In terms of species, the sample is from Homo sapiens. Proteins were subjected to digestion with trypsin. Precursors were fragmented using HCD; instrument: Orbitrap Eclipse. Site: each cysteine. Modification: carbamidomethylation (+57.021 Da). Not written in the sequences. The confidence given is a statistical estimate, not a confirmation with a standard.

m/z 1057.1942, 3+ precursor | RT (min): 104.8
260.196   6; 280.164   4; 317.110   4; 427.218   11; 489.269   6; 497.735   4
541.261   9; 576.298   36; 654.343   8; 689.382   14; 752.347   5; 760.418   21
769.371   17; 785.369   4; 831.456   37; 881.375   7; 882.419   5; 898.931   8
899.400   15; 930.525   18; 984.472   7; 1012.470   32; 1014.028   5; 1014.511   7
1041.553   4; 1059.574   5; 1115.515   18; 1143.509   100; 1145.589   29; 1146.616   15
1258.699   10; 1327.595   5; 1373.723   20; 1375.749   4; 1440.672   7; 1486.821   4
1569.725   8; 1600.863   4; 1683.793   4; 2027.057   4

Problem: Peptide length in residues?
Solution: The peptide has 30 residues.

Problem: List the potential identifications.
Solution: RSYSSSSGSLMPSLENLDLSQVAAISNDLK (99%)

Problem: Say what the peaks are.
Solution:
ion	m/z
y2+	260.196
y4+	489.269
y5+	576.298
y6+	689.382
y7+	760.418
y8+	831.456
y9+	930.525
y12+	1258.699
y13+	1373.723
y14+	1486.821
y15+	1600.863
y19+	2027.057
y19++	1014.028
b9+	899.400
b10+	1012.470
b11+	1143.509
b13+	1327.595
b14+	1440.672
b15+	1569.725
b15++	785.369
b17++	898.931
y10-NH3+	1041.553
b9-H2O+	881.375
b10-H2O++	497.735
a10+	984.472
a11+	1115.515
int(SND)	317.110
int(PSLE)	427.218
int(PSLEN)	541.261
int(PSLENL)	654.343

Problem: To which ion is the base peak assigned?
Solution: m/z 1143.509 is identified as b11+, representing the first 11 residues (RSYSSSSGSLM), charge 1+.

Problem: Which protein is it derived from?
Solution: Neurofilament light polypeptide (NEFL, P07196), residues 55 to 84.